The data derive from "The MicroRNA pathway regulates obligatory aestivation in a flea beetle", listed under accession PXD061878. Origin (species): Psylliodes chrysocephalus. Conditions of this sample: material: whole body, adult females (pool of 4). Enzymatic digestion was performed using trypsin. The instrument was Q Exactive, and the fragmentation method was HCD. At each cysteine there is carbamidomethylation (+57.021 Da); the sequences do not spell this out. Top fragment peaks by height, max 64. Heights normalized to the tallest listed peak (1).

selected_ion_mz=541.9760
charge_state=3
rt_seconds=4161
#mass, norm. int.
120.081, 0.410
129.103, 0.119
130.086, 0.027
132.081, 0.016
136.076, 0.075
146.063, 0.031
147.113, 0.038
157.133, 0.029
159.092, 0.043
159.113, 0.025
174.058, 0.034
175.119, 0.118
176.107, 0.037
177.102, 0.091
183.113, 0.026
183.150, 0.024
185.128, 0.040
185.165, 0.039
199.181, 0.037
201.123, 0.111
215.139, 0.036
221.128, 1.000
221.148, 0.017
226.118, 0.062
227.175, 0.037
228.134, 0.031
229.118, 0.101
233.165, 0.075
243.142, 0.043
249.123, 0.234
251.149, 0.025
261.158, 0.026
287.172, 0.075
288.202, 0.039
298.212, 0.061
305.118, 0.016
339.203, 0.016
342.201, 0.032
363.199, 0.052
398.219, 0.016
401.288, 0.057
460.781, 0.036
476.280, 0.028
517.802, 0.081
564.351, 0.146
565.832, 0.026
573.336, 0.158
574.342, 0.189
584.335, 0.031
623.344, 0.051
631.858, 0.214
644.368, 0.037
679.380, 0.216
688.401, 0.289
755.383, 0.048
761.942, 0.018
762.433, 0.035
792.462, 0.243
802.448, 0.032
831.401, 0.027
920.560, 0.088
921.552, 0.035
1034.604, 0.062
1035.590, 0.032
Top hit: TFLDLNKLDYIIR (0.99)
Modifications: none
Mass error: +1.8 ppm
Explained intensity: 73%
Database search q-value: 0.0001
Organism: Psylliodes chrysocephalus
Order not shown by the fragments: none
Labelled peaks: a2+ = 221.128; immonium F = 120.081; y11++ = 688.401; y6+ = 792.462; b2+ = 249.123; y5+ = 679.380; y10++ = 631.858; y9++ = 574.342; y4+ = 564.351; y1+ = 175.119; internal LD-CO = 201.123; internal LD = 229.118; y7+ = 920.560; y8++ = 517.802; internal FL-CO = 233.165; immonium Y = 136.076; y8+ = 1034.604; y3+ = 401.288; y10-NH3++ = 623.344; y2+ = 288.202; internal II-CO = 199.181; internal II = 227.175; y7++ = 460.781; internal LDL = 342.201; internal LN = 228.134; internal FL = 261.158; y9-NH3++ = 565.832; y12++ = 761.942